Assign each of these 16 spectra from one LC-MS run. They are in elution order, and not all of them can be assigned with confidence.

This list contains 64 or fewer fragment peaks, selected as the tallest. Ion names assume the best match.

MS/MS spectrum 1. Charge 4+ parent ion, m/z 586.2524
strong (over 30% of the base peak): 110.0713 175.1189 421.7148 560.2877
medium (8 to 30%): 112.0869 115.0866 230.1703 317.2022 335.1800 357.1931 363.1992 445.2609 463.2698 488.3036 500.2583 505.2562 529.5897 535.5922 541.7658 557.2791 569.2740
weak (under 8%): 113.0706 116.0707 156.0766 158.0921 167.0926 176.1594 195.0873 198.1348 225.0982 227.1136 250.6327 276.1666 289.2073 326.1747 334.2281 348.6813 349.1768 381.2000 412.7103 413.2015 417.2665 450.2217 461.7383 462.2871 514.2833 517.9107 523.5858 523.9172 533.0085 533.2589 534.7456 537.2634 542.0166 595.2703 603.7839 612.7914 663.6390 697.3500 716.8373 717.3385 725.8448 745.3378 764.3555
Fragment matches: 175.1189 is y1, 276.1666 is y2, 363.1992 is y3, 500.2583 is y4, 250.6327 is y4^2, 557.2791 is y5, 357.1931 is y6^2, 421.7148 is y7^2, 317.2022 is b1, 445.2609 is b2, 560.2877 is b3, 697.3500 is b4, 349.1768 is b4^2, 158.0921 is y1-NH3, 348.6813 is y6-NH3^2, 412.7103 is y7-H2O^2, 413.2015 is y7-NH3^2, 569.2740 is y10-H2O^2, 612.7914 is y11-H3PO4^2, 461.7383 is b6-H3PO4^2, 289.2073 is a1, 417.2665 is a2, 167.0926 is int. GH-CO, 195.0873 is int. GH, 225.0982 is int. HS, 110.0713 is H immonium, 112.0869 is R-NH3 immonium, 230.1703 is intact tag
Leading candidate: (+229.16)-SQN(+0.98)HS(+79.97)RS(+79.97)PSEERGHSTR
Posterior probability: 0.90
Molecular formula: C83[13C]4H143N32[15N]O39P2; Precursor mass error: +0.2 ppm; Intensity explained: 66%; Bonds covered: 11 of 16

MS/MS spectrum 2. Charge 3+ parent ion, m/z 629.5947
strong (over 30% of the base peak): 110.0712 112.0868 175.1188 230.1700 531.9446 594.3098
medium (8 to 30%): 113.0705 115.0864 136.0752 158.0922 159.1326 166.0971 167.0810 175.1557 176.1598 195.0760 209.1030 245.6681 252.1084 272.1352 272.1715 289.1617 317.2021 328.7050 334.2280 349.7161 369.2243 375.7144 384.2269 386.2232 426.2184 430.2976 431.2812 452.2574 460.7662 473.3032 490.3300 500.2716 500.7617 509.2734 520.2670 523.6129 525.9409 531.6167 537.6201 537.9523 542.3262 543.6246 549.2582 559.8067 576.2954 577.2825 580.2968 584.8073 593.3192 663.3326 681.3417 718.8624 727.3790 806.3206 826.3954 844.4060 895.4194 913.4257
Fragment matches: 175.1188 is y1, 289.1617 is y2, 426.2184 is y3, 594.3098 is y5, 317.2021 is b1, 473.3032 is b2, 158.0922 is y1-NH3, 272.1352 is y2-NH3, 577.2825 is y5-NH3, 663.3326 is y6-H3PO4, 826.3954 is y7-H3PO4, 542.3262 is b3-H3PO4, 349.7161 is b4-H3PO4^2, 110.0712 is H immonium, 112.0868 is R-NH3 immonium, 136.0752 is Y immonium, 230.1700 is intact tag
Leading candidate: (+229.16)-SRS(+79.97)RS(+79.97)YS(+79.97)PAHNR
Posterior probability: 0.85
Runners-up: (+229.16)-SRS(+79.97)RSY(+79.97)S(+79.97)PAHNR (prob. 0.05)
Molecular formula: C65[13C]4H115N25[15N]O30P3; Precursor mass error: +1.7 ppm; Intensity explained: 44%; Bonds covered: 6 of 11

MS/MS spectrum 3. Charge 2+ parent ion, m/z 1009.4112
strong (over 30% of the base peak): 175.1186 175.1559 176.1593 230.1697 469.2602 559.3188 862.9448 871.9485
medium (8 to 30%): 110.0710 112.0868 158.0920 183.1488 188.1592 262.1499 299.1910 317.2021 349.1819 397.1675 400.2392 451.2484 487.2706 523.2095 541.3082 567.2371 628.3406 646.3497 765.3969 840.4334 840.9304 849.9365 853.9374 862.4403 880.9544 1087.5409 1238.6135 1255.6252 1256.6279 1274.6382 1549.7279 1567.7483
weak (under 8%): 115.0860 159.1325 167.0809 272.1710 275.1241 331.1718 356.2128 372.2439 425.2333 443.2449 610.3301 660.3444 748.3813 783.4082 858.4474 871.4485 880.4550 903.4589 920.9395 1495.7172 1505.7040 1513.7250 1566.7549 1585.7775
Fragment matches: 175.1186 is y1, 262.1499 is y2, 349.1819 is y3, 559.3188 is y5, 397.1675 is b1, 158.0920 is y1-NH3, 331.1718 is y3-H2O, 541.3082 is y5-H2O, 628.3406 is y6-H3PO4, 765.3969 is y7-H3PO4, 1087.5409 is y10-H3PO4, 1255.6252 is y12-H3PO4, 400.2392 is b2-H3PO4, 567.2371 is b3-H3PO4, 110.0710 is H immonium, 112.0868 is R-NH3 immonium, 230.1697 is intact tag
Leading candidate: (+229.16)-S(+79.97)TS(+79.97)PAGQHHS(+79.97)PISSR
Posterior probability: 0.60
Runners-up: (+229.16)-ST(+79.97)S(+79.97)PAGQHHS(+79.97)PISSR (prob. 0.20)

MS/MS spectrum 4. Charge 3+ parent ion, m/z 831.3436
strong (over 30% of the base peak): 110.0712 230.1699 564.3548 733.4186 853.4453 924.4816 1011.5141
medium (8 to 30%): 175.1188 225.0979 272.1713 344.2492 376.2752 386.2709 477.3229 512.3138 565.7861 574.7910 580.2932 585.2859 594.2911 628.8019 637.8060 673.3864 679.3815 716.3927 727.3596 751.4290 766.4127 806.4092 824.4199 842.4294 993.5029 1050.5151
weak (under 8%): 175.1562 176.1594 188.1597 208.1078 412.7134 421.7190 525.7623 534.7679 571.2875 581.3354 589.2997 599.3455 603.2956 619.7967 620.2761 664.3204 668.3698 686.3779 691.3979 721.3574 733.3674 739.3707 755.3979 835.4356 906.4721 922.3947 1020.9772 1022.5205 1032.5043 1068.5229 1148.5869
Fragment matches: 376.2752 is y1, 477.3229 is y2, 564.3548 is y3, 679.3815 is y4, 766.4127 is y5, 853.4453 is y6, 924.4816 is y7, 1011.5141 is y8, 574.7910 is y9^2, 386.2709 is b1, 835.4356 is y6-H2O, 906.4721 is y7-H2O, 993.5029 is y8-H2O, 565.7861 is y9-H2O^2, 512.3138 is b3-H3PO4, 599.3455 is b4-H3PO4, 686.3779 is b5-H3PO4, 225.0979 is int. HS, 110.0712 is H immonium, 230.1699 is intact tag
Leading candidate: (+229.16)-RGS(+79.97)SSS(+79.97)S(+79.97)PEHSASSDSTK(+229.16)
Posterior probability: 0.40
Runners-up: (+229.16)-RGSSS(+79.97)S(+79.97)S(+79.97)PEHSASSDSTK(+229.16) (prob. 0.25); (+229.16)-RGSS(+79.97)SS(+79.97)S(+79.97)PEHSASSDSTK(+229.16) (prob. 0.20)

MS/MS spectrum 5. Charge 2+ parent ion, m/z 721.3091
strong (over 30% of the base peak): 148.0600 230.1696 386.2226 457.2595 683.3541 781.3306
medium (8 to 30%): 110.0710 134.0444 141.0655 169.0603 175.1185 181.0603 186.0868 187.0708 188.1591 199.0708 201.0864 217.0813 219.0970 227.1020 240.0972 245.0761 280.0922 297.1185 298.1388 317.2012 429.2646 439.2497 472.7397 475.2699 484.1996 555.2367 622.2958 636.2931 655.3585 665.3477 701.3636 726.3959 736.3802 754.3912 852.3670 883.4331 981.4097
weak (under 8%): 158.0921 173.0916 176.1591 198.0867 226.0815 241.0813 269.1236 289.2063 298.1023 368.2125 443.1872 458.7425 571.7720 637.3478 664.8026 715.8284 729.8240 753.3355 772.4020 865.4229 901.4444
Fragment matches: 148.0600 is y1, 219.0970 is y2, 317.2012 is b1, 484.1996 is b2, 555.2367 is b3, 781.3306 is b5, 852.3670 is b6, 981.4097 is b7, 201.0864 is y2-H2O, 443.1872 is y5-H2O, 386.2226 is b2-H3PO4, 457.2595 is b3-H3PO4, 683.3541 is b5-H3PO4, 754.3912 is b6-H3PO4, 883.4331 is b7-H3PO4, 289.2063 is a1, 753.3355 is a5, 158.0921 is int. QG-CO, 186.0868 is int. QG, 227.1020 is int. PE, 298.1388 is int. APE, 230.1696 is intact tag
Leading candidate: (+229.16)-SS(+79.97)APEAEQGGAE
Posterior probability: 0.98
Molecular formula: C52[13C]4H90N14[15N]O27P; Precursor mass error: +4.4 ppm; Intensity explained: 58%; Bonds covered: 8 of 11

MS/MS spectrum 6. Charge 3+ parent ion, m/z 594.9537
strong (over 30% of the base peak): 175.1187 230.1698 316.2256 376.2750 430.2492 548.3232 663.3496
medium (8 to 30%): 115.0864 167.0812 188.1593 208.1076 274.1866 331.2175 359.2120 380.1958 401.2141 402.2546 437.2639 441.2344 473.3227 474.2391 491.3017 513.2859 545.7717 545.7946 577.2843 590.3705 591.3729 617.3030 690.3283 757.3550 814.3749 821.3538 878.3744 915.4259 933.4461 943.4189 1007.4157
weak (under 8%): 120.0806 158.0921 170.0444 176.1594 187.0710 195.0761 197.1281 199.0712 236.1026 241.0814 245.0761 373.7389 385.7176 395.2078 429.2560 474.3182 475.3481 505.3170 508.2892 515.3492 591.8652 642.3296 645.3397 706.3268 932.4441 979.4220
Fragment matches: 376.2750 is y1, 491.3017 is y2, 548.3232 is y3, 663.3496 is y4, 359.2120 is b1, 430.2492 is b2, 577.2843 is b3, 706.3268 is b4, 821.3538 is b5, 878.3744 is b6, 1007.4157 is b7, 645.3397 is y4-H2O, 513.2859 is b3-CH4SO, 642.3296 is b4-CH4SO, 757.3550 is b5-CH4SO, 814.3749 is b6-CH4SO, 943.4189 is b7-CH4SO, 331.2175 is a1, 402.2546 is a2, 979.4220 is a7, 230.1698 is intact tag
Leading candidate: (+229.16)-EAM(+15.99)EDGEIDGN(+0.98)K(+229.16)
Posterior probability: 0.99
Molecular formula: C67[13C]8H121N15[15N]2O30S; Precursor mass error: -0.1 ppm; Intensity explained: 50%; Bonds covered: 11 of 11

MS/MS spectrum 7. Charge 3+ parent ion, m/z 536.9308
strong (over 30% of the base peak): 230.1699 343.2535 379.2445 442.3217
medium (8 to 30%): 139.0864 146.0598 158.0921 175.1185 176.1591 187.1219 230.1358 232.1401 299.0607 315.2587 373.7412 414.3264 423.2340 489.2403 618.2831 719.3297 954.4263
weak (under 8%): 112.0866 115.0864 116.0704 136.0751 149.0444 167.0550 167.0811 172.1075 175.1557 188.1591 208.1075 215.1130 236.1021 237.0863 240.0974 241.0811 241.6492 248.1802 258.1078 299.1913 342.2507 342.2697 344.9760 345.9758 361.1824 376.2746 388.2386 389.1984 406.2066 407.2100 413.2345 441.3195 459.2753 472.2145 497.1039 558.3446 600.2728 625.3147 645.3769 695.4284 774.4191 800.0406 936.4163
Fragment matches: 175.1185 is y1, 232.1401 is y2, 361.1824 is y3, 489.2403 is y4, 618.2831 is y5, 719.3297 is y6, 343.2535 is b1, 442.3217 is b2, 158.0921 is y1-NH3, 215.1130 is y2-NH3, 472.2145 is y4-NH3, 600.2728 is y5-H2O, 695.4284 is b5-H3PO4, 315.2587 is a1, 414.3264 is a2, 240.0974 is int. EQ-H2O, 258.1078 is int. EQ, 112.0866 is R-NH3 immonium, 230.1699 is intact tag
Leading candidate: (+229.16)-IVPSS(+79.97)PTEQEGR
Posterior probability: 0.80
Runners-up: (+229.16)-IVPS(+79.97)SPTEQEGR (prob. 0.20)

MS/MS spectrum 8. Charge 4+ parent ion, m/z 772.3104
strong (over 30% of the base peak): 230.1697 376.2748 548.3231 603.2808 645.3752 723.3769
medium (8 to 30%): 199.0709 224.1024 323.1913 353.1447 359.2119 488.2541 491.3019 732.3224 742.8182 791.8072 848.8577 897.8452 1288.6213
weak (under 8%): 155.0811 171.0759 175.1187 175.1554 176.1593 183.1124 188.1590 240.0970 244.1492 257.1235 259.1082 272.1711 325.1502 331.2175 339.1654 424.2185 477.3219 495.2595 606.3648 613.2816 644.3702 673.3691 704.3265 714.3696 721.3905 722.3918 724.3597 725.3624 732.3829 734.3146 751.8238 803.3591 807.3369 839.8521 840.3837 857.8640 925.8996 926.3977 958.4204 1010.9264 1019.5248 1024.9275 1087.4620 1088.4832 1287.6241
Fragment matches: 376.2748 is y1, 491.3019 is y2, 548.3231 is y3, 645.3752 is y4, 323.1913 is y4^2, 359.2119 is b1, 488.2541 is b2, 603.2808 is b3, 732.3224 is b4, 958.4204 is b6, 1087.4620 is b7, 791.8072 is b11^2, 613.2816 is b8-H2O^2, 742.8182 is b11-H3PO4^2, 807.3369 is b12-H3PO4^2, 897.8452 is b13-H3PO4^2, 331.2175 is a1, 704.3265 is a4, 155.0811 is int. PG, 230.1697 is intact tag
Leading candidate: (+229.16)-EEDEPEERS(+79.97)GDET(+79.97)PGS(+79.97)EVPGDK(+229.16)
Posterior probability: 0.95
Molecular formula: C111[13C]8H189N28[15N]2O59P3; Precursor mass error: -0.3 ppm; Intensity explained: 61%; Bonds covered: 11 of 21

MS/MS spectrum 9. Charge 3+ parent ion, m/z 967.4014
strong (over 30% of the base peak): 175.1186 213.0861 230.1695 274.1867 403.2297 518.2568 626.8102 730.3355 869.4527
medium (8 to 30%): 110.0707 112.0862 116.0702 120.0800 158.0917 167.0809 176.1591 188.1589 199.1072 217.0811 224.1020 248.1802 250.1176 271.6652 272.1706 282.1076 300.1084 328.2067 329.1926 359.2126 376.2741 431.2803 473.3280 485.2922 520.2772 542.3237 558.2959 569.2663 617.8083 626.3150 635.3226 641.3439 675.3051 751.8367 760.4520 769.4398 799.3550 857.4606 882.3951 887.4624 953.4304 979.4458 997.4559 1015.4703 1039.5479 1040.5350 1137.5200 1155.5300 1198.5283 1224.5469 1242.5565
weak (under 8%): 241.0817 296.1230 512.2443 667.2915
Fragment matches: 175.1186 is y1, 274.1867 is y2, 403.2297 is y3, 518.2568 is y4, 730.3355 is y6, 158.0917 is y1-NH3, 799.3550 is y7-H3PO4, 997.4559 is y9-H3PO4, 1155.5300 is y11-H3PO4, 1242.5565 is y12-H3PO4, 542.3237 is b3-H3PO4, 271.6652 is b3-H3PO4^2, 328.2067 is b4-H3PO4^2, 512.2443 is b7-H3PO4^2, 1137.5200 is b8-H3PO4, 569.2663 is b8-H3PO4^2, 675.3051 is b10-H3PO4^2, 112.0862 is R-NH3 immonium, 230.1695 is intact tag
Leading candidate: (+229.16)-SRS(+79.97)LSNS(+79.97)NPDISGTPTS(+79.97)PDDEVR
Posterior probability: 0.25
Runners-up: (+229.16)-S(+79.97)RSLSNS(+79.97)NPDISGTPTS(+79.97)PDDEVR (prob. 0.15); (+229.16)-SRS(+79.97)LS(+79.97)NSNPDISGTPTS(+79.97)PDDEVR (prob. 0.15); (+229.16)-S(+79.97)RSLS(+79.97)NSNPDISGTPTS(+79.97)PDDEVR (prob. 0.10)

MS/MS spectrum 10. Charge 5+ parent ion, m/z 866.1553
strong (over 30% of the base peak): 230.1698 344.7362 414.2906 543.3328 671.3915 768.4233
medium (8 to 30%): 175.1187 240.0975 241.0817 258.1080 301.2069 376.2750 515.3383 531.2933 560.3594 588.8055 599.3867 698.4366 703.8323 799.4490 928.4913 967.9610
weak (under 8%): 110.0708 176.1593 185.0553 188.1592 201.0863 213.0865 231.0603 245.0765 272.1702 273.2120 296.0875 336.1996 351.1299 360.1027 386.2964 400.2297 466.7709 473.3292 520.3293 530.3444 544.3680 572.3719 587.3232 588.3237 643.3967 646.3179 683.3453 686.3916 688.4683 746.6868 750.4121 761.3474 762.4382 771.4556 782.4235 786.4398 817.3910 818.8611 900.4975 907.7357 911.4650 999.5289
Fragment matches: 175.1187 is y1, 688.4683 is y4, 344.7362 is y4^2, 466.7709 is y6^2, 531.2933 is y7^2, 588.8055 is y8^2, 646.3179 is y9^2, 703.8323 is y10^2, 761.3474 is y11^2, 818.8611 is y12^2, 746.6868 is y15^3, 301.2069 is b1, 414.2906 is b2, 543.3328 is b3, 671.3915 is b4, 799.4490 is b5, 928.4913 is b6, 999.5289 is b7, 572.3719 is y3-NH3, 782.4235 is b5-NH3, 911.4650 is b6-NH3, 273.2120 is a1, 386.2964 is a2, 515.3383 is a3, 643.3967 is a4, 771.4556 is a5, 900.4975 is a6, 201.0863 is int. EA, 231.0603 is int. DD, 240.0975 is int. EQ-H2O, 245.0765 is int. DE, 258.1080 is int. EQ, 360.1027 is int. DDE, 230.1698 is intact tag
Leading candidate: (+229.16)-ALEQQEAES(+79.97)DS(+79.97)S(+79.97)DTEEK(+229.16)DDDDDDEEDVGK(+229.16)R
Posterior probability: 0.40
Runners-up: (+229.16)-ALEQQEAES(+79.97)DS(+79.97)SDT(+79.97)EEK(+229.16)DDDDDDEEDVGK(+229.16)R (prob. 0.20); (+229.16)-ALEQQEAES(+79.97)DSS(+79.97)DT(+79.97)EEK(+229.16)DDDDDDEEDVGK(+229.16)R (prob. 0.20); (+229.16)-ALEQQEAESDS(+79.97)S(+79.97)DT(+79.97)EEK(+229.16)DDDDDDEEDVGK(+229.16)R (prob. 0.15)

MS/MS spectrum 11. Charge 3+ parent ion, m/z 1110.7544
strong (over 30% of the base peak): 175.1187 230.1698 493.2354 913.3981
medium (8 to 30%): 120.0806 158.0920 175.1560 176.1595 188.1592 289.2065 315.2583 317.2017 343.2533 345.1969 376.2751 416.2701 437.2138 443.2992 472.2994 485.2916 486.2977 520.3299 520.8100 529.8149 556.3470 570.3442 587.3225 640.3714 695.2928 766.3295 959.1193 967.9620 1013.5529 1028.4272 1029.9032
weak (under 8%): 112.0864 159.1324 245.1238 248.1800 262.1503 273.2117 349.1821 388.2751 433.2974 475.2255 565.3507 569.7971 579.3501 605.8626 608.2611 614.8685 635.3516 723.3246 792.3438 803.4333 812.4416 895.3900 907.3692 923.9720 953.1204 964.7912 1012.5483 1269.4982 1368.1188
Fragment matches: 175.1187 is y1, 262.1503 is y2, 349.1821 is y3, 493.2354 is y5, 608.2611 is y6, 695.2928 is y7, 766.3295 is y8, 913.3981 is y9, 1028.4272 is y10, 317.2017 is b1, 416.2701 is b2, 158.0920 is y1-NH3, 245.1238 is y2-NH3, 475.2255 is y5-H2O, 895.3900 is y9-H2O, 1269.4982 is y13-H3PO4, 485.2916 is b3-H3PO4, 486.2977 is b5-H3PO4^2, 569.7971 is b6-H3PO4^2, 289.2065 is a1, 388.2751 is a2, 112.0864 is R-NH3 immonium, 120.0806 is F immonium, 230.1698 is intact tag
Leading candidate: (+229.16)-SVS(+79.97)K(+229.16)ES(+79.97)VAS(+79.97)M(+15.99)GADS(+79.97)GDDFASDGSSSR
Posterior probability: 0.85
Molecular formula: C115[13C]8H202N32[15N]2O63P4S; Precursor mass error: -3.4 ppm; Intensity explained: 51%; Bonds covered: 11 of 25

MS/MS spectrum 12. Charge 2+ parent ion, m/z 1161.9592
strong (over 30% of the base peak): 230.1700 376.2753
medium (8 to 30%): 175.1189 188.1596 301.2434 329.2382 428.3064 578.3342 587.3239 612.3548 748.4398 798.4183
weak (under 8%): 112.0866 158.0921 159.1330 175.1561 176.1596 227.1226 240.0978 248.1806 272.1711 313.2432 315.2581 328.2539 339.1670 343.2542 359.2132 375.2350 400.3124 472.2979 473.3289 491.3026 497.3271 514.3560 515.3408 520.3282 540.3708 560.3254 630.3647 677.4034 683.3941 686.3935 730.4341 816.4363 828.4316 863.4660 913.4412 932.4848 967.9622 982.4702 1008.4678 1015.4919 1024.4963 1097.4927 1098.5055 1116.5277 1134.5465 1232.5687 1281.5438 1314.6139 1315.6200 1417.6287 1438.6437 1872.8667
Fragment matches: 376.2753 is y1, 491.3026 is y2, 578.3342 is y3, 677.4034 is y4, 748.4398 is y5, 863.4660 is y6, 329.2382 is b1, 428.3064 is b2, 560.3254 is y3-H2O, 730.4341 is y5-H2O, 932.4848 is y7-H3PO4, 497.3271 is b3-H3PO4, 612.3548 is b4-H3PO4, 683.3941 is b5-H3PO4, 798.4183 is b6-H3PO4, 913.4412 is b7-H3PO4, 301.2434 is a1, 400.3124 is a2, 230.1700 is intact tag
Leading candidate: (+229.16)-VVS(+79.97)DADDS(+79.97)DS(+79.97)DAVSDK(+229.16)
Posterior probability: 0.50

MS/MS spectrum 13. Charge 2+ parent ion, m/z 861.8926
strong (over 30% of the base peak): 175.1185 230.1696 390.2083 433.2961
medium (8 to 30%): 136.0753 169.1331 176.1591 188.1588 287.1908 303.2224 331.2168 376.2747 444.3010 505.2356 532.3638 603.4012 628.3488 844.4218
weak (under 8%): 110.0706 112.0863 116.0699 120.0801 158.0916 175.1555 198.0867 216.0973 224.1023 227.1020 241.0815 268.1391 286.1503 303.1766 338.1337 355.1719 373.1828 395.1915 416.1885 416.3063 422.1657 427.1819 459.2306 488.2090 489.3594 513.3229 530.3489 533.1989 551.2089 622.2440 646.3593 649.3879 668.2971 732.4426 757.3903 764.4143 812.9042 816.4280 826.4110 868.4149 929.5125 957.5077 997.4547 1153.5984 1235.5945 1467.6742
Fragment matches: 175.1185 is y1, 303.1766 is y2, 390.2083 is y3, 505.2356 is y4, 668.2971 is y5, 331.2168 is b1, 444.3010 is b2, 646.3593 is b4, 158.0916 is y1-NH3, 286.1503 is y2-NH3, 373.1828 is y3-NH3, 488.2090 is y4-NH3, 513.3229 is b3-H2O, 628.3488 is b4-H2O, 757.3903 is b5-H2O, 844.4218 is b6-H3PO4, 957.5077 is b7-H3PO4, 1235.5945 is b9-H3PO4, 303.2224 is a1, 416.3063 is a2, 812.9042 is p-H3PO4^2, 198.0867 is int. SQ-H2O, 216.0973 is int. SQ, 112.0863 is R-NH3 immonium, 136.0753 is Y immonium, 230.1696 is intact tag
Leading candidate: (+229.16)-TLSDES(+79.97)IYN(+0.98)SQR
Posterior probability: 0.90
Molecular formula: C66[13C]4H113N17[15N]O30P; Precursor mass error: -0.3 ppm; Intensity explained: 57%; Bonds covered: 8 of 11

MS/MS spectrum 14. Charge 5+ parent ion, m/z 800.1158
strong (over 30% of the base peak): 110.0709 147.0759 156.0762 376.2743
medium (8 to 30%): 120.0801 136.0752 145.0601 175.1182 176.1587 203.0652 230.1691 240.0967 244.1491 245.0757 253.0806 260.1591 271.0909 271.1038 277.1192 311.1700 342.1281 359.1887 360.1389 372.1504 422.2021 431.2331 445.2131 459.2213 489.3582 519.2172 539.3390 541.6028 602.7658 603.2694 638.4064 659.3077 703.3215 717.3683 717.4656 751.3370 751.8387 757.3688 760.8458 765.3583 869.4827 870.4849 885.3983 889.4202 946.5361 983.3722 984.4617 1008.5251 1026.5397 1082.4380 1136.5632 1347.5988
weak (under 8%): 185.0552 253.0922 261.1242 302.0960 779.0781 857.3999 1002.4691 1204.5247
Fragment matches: 147.0759 is y1, 260.1591 is y2, 717.3683 is b4, 359.1887 is b4^2, 889.4202 is b6, 445.2131 is b6^2, 1204.5247 is b9, 602.7658 is b9^2, 659.3077 is b10^2, 757.3688 is b5-NH3, 302.0960 is int. GDE, 110.0709 is H immonium, 230.1691 is intact tag, 603.2694 is b9^2 M+1
Leading candidate: (+229.16)-TRDDGDEEGLLT(+79.97)HS(+79.97)EEELEHS(+79.97)QDTDADDGALQ
Posterior probability: 0.25
Runners-up: (+229.16)-TRDDGDEEGLLT(+79.97)HS(+79.97)EEELEHSQDT(+79.97)DADDGALQ (prob. 0.15); (+229.16)-TRDDGDEEGLLT(+79.97)HSEEELEHS(+79.97)QDT(+79.97)DADDGALQ (prob. 0.15)

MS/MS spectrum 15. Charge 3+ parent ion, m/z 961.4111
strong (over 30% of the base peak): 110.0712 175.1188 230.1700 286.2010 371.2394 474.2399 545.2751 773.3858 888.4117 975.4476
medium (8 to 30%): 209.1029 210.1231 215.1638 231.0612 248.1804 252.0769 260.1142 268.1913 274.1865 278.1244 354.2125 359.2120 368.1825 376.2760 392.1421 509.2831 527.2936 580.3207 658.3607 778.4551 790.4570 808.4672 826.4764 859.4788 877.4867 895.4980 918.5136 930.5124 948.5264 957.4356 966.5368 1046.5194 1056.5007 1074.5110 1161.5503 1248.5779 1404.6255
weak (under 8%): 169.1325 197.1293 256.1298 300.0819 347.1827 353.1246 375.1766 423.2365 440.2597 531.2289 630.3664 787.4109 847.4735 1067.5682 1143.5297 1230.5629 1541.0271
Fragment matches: 175.1188 is y1, 274.1865 is y2, 371.2394 is y3, 359.2120 is b1, 474.2399 is b2, 545.2751 is b3, 658.3607 is b4, 773.3858 is b5, 888.4117 is b6, 975.4476 is b7, 1074.5110 is b8, 1161.5503 is b9, 1248.5779 is b10, 354.2125 is y3-NH3, 440.2597 is y4-H3PO4, 527.2936 is y5-H3PO4, 808.4672 is y8-H3PO4, 895.4980 is y9-H3PO4, 966.5368 is y10-H3PO4, 957.4356 is b7-H2O, 1056.5007 is b8-H2O, 1143.5297 is b9-H2O, 1230.5629 is b10-H2O, 630.3664 is a4, 1046.5194 is a8, 169.1325 is int. PV-CO, 197.1293 is int. PV, 209.1029 is int. HA, 231.0612 is int. DD, 256.1298 is int. ASP, 110.0712 is H immonium, 230.1700 is intact tag
Leading candidate: (+229.16)-EDALDDSVSSS(+79.97)S(+79.97)VHASPLASS(+79.97)PVR
Posterior probability: 0.30
Runners-up: (+229.16)-EDALDDSVSSS(+79.97)S(+79.97)VHAS(+79.97)PLASSPVR (prob. 0.10)

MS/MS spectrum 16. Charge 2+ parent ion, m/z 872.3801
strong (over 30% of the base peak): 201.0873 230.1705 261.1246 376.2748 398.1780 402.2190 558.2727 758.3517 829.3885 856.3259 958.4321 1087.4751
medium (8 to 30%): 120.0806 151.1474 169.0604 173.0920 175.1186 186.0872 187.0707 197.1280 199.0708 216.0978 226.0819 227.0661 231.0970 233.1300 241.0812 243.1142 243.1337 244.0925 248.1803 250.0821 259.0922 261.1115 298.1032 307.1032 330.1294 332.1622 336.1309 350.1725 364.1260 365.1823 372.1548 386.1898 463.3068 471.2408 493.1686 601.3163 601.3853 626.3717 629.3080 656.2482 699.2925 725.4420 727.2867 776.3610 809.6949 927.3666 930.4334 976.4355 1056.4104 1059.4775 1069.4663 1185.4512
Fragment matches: 402.2190 is b2, 656.2482 is b4, 727.2867 is b5, 856.3259 is b6, 927.3666 is b7, 1056.4104 is b8, 1185.4512 is b9, 243.1337 is y2-H2O, 471.2408 is b3-H3PO4, 558.2727 is b4-H3PO4, 629.3080 is b5-H3PO4, 758.3517 is b6-H3PO4, 829.3885 is b7-H3PO4, 958.4321 is b8-H3PO4, 1087.4751 is b9-H3PO4, 699.2925 is a5, 330.1294 is int. EAE, 230.1705 is intact tag
Leading candidate: (+229.16)-GDS(+79.97)SAEAEELANEI
Posterior probability: 0.90
Runners-up: (+229.16)-GDSS(+79.97)AEAEELANEI (prob. 0.10)
Molecular formula: C65[13C]4H112N16[15N]O33P; Precursor mass error: +0.3 ppm; Intensity explained: 42%; Bonds covered: 7 of 13

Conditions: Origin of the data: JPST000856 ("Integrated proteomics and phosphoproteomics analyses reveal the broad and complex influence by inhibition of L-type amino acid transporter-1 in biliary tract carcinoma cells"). The biological source of the sample is Homo sapiens. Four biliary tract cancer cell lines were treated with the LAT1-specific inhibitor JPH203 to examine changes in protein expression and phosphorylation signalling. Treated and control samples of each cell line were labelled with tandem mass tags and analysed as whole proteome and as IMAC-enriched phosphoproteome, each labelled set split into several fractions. Sample details: strain: KKU-100; material: biliary tract cancer cells; extract: IMAC phosphopeptide enrichment. The protein sample was treated with trypsin for digestion. Analysis was carried out on Q Exactive.